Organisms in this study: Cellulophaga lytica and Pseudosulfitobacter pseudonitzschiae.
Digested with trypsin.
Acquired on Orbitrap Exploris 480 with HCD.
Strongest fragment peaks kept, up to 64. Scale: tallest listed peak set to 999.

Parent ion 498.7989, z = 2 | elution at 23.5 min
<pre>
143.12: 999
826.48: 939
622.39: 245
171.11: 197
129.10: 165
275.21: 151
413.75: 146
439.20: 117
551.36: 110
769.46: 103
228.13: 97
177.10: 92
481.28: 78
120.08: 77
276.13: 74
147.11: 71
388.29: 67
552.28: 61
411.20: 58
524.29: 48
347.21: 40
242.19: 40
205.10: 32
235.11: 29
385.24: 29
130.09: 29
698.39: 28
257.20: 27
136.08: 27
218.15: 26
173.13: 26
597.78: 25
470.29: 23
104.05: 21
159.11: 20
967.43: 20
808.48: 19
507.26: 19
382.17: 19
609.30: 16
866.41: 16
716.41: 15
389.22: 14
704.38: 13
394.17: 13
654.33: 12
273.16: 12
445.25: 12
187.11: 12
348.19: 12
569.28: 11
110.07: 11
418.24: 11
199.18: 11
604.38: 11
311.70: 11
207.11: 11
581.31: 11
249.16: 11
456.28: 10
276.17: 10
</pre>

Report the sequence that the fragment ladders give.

Given a precursor m/z of 498.7989 and a charge of 2+, the neutral mass equals 995.583 Da.

Beginning at water plus a proton (19.018), read the y ions from the C-terminus:
y1 147.11: +128.09 = K
y2 275.21: +128.10 = K
y3 388.29: +113.08 = L/I
y4 551.36: +163.07 = Y
y5 622.39: +71.03 = A
y6 769.46: +147.07 = F
y7 826.48: +57.02 = G
Going from the last y ion to the whole peptide (MH+): 170.11 = a gap (could be A + V, or G + L/I, in either order)

b series, read from the N-terminus, starting from a proton (1.007):
b2 171.11: +170.10 = a gap (could be A + V, or G + L/I, in either order)
b3 228.13: +57.02 = G
b ion 609.30: +381.17 = a stretch that the mass alone does not identify
Final b -> MH+ less water: 369.28 = a stretch that the mass alone does not identify

Reading, N- to C-terminus: <gap 170.10>GFAYLKK (unresolved stretches are given as masses). Any L could be I.

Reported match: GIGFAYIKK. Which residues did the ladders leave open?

170.10: GI, 170.106 by calculation
Total: 995.580 Da calculated, 995.583 Da from the precursor.

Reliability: 99%
Annotation: 120.08 Imm-F, 129.10 y(1)-H2O, 130.09 y(1)-NH3, 136.08 Imm-Y, 143.12 a(2), 147.11 y(1), 171.11 b(2), 177.10 int. GF-CO, 205.10 int. GF, 207.11 int. AY-CO, 228.13 b(3), 235.11 int. AY, 242.19 int. IK, 257.20 y(2)-H2O, 275.21 y(2), 276.13 int. GFA, 311.70 y(5) 2+, 348.19 int. AYI, 382.17 int. FAY, 385.24 y(6) 2+, 388.29 y(3), 389.22 int. IGFA, 413.75 y(7) 2+, 439.20 int. GFAY, 470.29 y(8) 2+, 551.36 y(4), 581.31 a(6), 609.30 b(6), 622.39 y(5), 704.38 b(7)-H2O, 769.46 y(6), 826.48 y(7)